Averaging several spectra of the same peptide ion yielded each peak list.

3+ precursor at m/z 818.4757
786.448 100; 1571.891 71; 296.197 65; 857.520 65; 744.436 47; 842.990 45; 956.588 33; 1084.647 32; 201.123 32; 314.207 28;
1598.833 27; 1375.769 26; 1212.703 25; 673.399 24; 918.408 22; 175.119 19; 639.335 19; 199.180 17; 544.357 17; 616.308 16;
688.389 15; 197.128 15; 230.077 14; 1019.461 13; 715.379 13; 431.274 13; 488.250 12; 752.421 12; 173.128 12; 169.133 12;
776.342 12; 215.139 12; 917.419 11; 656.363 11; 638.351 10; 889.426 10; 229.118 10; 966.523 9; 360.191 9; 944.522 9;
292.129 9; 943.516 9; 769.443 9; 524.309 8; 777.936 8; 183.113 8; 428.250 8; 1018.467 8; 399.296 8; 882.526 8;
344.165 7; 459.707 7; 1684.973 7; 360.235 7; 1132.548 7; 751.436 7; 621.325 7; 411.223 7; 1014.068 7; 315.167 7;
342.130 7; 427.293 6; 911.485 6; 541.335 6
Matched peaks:
786.45  y14++
1571.89  y14+
296.20  b3-H2O+
857.52  y8+
744.44  y7+
842.99  y15++
956.59  y9+
1084.65  y10+
201.12  b2+
314.21  b3+
1375.77  y12+
1212.70  y11+
673.40  y6+
639.34  b6-NH3+
544.36  y5+
616.31  int(PVYQQ)
688.39  y12++
197.13  int(PV)
230.08  int(ND)
715.38  int(PVYQQV)
431.27  y4+
488.25  int(PVYQ)
752.42  b7-NH3+
173.13  a2+
169.13  int(PV-CO)
656.36  b6+
638.35  b6-H2O+
229.12  int(DI)
360.19  int(PVY)
292.13  int(YQ)
769.44  b7+
524.31  b5-NH3+
777.94  y14-NH3++
183.11  b2-H2O+
428.25  int(SLLN)
399.30  a4+
882.53  b8+
1684.97  y15+
360.24  y3+
751.44  b7-H2O+
1014.07  y18++
427.29  b4+
541.34  b5+
Sequence: LSLLNDILPVYQQVLAELAKRG
Assignment confidence: 0.99
Alternative assignments: none
Molecular formula: C112H189N29O32 | Calculated mass: 2452.4053 Da | Matched intensity: 80% | Bonds covered: 17 of 21 | Source protein: 5-methyltetrahydropteroyltriglutamate--homocysteine methyltransferase (metE, P25665) | Position in protein: 181-202 | Protein's organism: Escherichia coli | Order taken from the database: L1-S2, P9-V10, K20-G22

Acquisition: The sample derives from Escherichia coli. Fragmentation: HCD.